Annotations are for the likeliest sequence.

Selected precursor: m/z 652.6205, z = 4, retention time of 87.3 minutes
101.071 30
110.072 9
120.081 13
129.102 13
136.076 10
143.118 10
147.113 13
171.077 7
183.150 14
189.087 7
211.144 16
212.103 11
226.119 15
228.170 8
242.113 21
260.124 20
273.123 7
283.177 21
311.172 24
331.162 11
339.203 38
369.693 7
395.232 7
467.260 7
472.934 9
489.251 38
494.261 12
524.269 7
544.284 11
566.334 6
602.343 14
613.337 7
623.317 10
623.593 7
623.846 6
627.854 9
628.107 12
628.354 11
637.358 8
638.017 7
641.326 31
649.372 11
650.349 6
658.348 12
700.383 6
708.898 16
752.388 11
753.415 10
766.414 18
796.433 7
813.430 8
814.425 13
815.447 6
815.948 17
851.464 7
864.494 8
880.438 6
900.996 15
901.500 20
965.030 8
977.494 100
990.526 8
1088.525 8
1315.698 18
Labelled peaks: 147.113 (y1 +K), 700.383 (y5), 814.425 (y6 +N), 708.898 (y11^2+), 472.934 (y11^3+), 766.414 (y12^2+ +D), 815.948 (y13^2+ +V), 900.996 (y15^2+ +GL), 965.030 (y16^2+ +Q), 627.854 (y21^4+), 566.334 (b5), 864.494 (b8 +LQG), 129.102 (y1-18), 650.349 (y10-18^2+), 101.071 (Imm-Q), 110.072 (Imm-H), 120.081 (Imm-F), 136.076 (Imm-Y), 628.107 (y21^4+ 13C), 628.354 (y21^4+ 13C2), 901.500 (y15^2+ 13C)
Rank 1: VPQQILQGLVDVRIPHNSFYRK (confidence 0.99)
Elemental formula: C119H191N35O31
Calculated mass: 2606.4445 Da
Explained intensity: 30%
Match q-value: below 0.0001
Order not shown by the fragments: P2-I5, V12-H16, S18-R21
Probable second peptide in the scan: TSAAPGGVPLQPQDLEFTK (3+, m/z 652.68): 189.087 (b2), 260.124 (b3), 331.162 (b4), 395.232 (y3), 524.269 (y4), 637.358 (y5), 641.326 (b8), 752.388 (y6), 851.464 (b10), 880.438 (y7), 977.494 (y8), 1315.698 (y11)

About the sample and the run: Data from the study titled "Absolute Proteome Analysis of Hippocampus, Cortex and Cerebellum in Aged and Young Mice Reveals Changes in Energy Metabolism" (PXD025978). Species sampled: Mus musculus. Conditions of this sample: strain: C57BL/10J; extract: SDS lysate, MED FASP LysC and trypsin digest. Digestion enzyme: trypsin. Fragmentation by HCD; spectra measured on Q Exactive HF.